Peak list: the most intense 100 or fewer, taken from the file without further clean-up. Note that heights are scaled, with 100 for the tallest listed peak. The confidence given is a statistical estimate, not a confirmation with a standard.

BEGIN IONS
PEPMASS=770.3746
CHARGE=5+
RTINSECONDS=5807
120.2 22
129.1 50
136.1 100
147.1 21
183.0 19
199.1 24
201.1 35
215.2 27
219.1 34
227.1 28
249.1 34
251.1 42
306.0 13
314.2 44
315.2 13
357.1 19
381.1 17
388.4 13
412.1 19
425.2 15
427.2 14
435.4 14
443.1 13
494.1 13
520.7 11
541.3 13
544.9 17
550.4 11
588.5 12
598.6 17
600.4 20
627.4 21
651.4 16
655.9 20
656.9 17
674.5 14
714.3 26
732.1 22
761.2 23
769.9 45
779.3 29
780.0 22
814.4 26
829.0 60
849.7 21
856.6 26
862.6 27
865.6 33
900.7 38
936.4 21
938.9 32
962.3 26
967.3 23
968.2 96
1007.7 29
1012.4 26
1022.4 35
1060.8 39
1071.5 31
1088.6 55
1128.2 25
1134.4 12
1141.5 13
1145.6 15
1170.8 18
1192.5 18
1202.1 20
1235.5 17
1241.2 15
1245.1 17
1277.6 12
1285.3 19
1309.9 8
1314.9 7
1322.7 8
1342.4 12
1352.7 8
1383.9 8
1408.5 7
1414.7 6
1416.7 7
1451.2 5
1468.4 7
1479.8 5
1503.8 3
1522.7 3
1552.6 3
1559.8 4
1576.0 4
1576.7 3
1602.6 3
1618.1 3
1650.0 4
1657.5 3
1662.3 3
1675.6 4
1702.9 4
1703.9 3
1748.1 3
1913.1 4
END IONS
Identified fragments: y1 +K = 147.1; y3 +HQ = 412.1; y7 = 814.4; y9 +QE = 1071.5; y10++ +K = 600.4; y12++ +DI = 714.3; y18++ = 1007.7; y20++ +LK = 1128.2; y24+++ = 900.7; y25+++ +D = 938.9; y26++ +S = 1451.2; y26+++ = 968.2; y27+++ +Y = 1022.4; y30+++ +EID = 1141.5; b2 +EA = 201.1; b3 +L = 314.2; b4 +I = 427.2; b27+++ = 1012.4; b30++ +MSA = 1662.3; y1-H2O = 129.1; y22-H2O++ = 1241.2; b2-H2O = 183.0; b6-H2O = 651.4; b22-H2O++ = 1202.1; b19++ or y28+++ = 1060.8; Y immonium = 136.1
ID: EALIEIDYSDLSEDLKDAVADDDIKQEMSALHQK - confident
Modified residues: none
Elemental formula: C164H263N41O63S
Precursor mass error: +0.2 ppm
Explained intensity: 40%
Cleavages seen: 16 of 33
Neutral mass: 3846.837 Da

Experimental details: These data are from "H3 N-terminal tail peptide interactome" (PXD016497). Material from Xenopus laevis was analysed. Sample details: material: egg extract; extract: biotinylated H3.3 N-terminal tail peptide pull-down, streptavidin beads. Protease for the digest: trypsin. Note that the data were acquired on Orbitrap Fusion with HCD fragmentation. Fragment m/z values are accurate only to about 0.5.